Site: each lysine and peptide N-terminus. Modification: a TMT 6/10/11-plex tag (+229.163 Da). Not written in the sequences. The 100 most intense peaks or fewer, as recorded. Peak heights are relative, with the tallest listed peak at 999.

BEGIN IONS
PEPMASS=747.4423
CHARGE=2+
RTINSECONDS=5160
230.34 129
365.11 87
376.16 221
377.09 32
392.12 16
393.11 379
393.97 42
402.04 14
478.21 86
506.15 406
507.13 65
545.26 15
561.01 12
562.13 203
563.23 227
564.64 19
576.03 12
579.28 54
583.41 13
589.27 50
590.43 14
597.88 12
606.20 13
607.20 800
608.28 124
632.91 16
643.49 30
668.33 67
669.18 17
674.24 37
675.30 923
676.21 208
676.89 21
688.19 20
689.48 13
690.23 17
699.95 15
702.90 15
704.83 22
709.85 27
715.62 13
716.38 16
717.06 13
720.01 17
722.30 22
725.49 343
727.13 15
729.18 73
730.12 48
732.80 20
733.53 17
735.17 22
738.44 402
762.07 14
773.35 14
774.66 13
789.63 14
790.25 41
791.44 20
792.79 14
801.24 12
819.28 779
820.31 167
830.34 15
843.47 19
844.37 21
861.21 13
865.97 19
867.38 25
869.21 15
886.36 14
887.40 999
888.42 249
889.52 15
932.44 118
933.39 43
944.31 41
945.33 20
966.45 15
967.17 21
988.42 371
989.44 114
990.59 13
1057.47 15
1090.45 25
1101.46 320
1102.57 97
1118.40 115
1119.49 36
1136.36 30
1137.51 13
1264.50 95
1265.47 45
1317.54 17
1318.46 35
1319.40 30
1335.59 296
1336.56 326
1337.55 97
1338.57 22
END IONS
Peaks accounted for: 887.40 y_5, 675.30 y_3, 607.20 b_3, 819.28 b_5, 506.15 b_2, 738.44 precursor-H2O++, 393.11 b_1, 988.42 y_6, 1101.46 y_7, 888.42 y_5 M+1, 376.16 y_1, 676.21 y_3 M+1, 562.13 y_2, 820.31 b_5 M+1, 608.28 b_3 M+1, 932.44 b_6, 1118.40 b_7, 989.44 y_6 M+1, 1102.57 y_7 M+1, 365.11 a_1, 478.21 a_2, 507.13 b_2 M+1, 579.28 a_3, 589.27 b_3-H2O, 933.39 b_6 M+1, 393.97 b_1 M+1, 790.25 y_4, 1119.49 b_7 M+1, 377.09 y_1 M+1, 1090.45 a_7, 791.44 y_4 M+1, 590.43 b_3-H2O M+1
Sequences that fit: {"YLTPDLWK": "99%"}
Mods: only the fixed ones
Molecular formula: C67[13C]8H114N12[15N]2O17
Error: +0.3 ppm
Intensity explained: 73%
Backbone bonds with an ion: 7 of 7
Protein: Small ribosomal subunit protein uS5 (RPS2, P15880)
Measured neutral mass: 1492.870 Da
Peptide ends: one end was not made by the enzyme
Stretches of unproven order: none

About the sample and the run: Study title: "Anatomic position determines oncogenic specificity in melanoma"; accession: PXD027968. Species of origin: Homo sapiens. Protease for the digest: trypsin. Spectra were acquired by CID fragmentation; the instrument was Orbitrap Fusion Lumos. Fragment masses are of low resolution, good to about 0.5 m/z.